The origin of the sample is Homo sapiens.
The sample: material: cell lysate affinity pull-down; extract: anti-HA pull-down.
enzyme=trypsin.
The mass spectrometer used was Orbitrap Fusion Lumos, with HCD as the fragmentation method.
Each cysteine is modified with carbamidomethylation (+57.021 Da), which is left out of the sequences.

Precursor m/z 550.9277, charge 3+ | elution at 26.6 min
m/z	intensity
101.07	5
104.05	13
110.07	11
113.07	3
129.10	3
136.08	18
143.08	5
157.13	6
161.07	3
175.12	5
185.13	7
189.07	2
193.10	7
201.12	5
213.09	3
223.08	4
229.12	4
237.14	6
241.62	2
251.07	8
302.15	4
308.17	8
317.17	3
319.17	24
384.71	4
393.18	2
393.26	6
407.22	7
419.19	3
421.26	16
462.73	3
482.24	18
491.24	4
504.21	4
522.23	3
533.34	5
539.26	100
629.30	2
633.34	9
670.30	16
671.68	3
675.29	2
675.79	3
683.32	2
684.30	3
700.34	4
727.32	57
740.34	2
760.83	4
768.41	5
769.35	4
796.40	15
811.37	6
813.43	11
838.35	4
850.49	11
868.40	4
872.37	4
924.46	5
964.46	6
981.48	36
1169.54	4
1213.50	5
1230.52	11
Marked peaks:
539.26	y5
727.32	y7
981.48	b9
319.17	y3
482.24	y4
136.08	Y immonium
670.30	y6
421.26	b4
796.40	b7
104.05	M immonium
1230.52	y11
110.07	H immonium
633.34	b6
308.17	internal-AVH
185.13	b2
157.13	a2
964.46	b9-NH3
237.14	internal-VH
393.26	a4
1213.50	y11-NH3
768.41	a7
101.07	Q immonium
175.12	y1
924.46	b8
838.35	y8-NH3
491.24	b9(2+)
760.83	y14-NH3(2+)
302.15	y3-NH3
504.21	internal-PDYQ
769.35	y14(2+)
1169.54	b11
522.23	y5-NH3
462.73	b8(2+)
161.07	internal-GM-CO
684.30	y12(2+)
419.19	y8-H2O(2+)
675.79	y12-NH3(2+)
317.17	b6(2+)
213.09	internal-PD
189.07	internal-GM
675.29	y12-H2O(2+)
241.62	y4(2+)
Peptide call: IAVHPDYQGMGYGSR (confidence 99%)
Modifications: none
Chemical formula: C72H107N21O22S
Calculated mass: 1649.7620 Da
Mass error: -0.5 ppm
Intensity explained: 81%
Cleavages seen: 12 of 14
Source protein: RNA cytidine acetyltransferase (NAT10, Q9H0A0)
Taxon: Homo sapiens
Order not shown by the fragments: P5-D6, G13-S14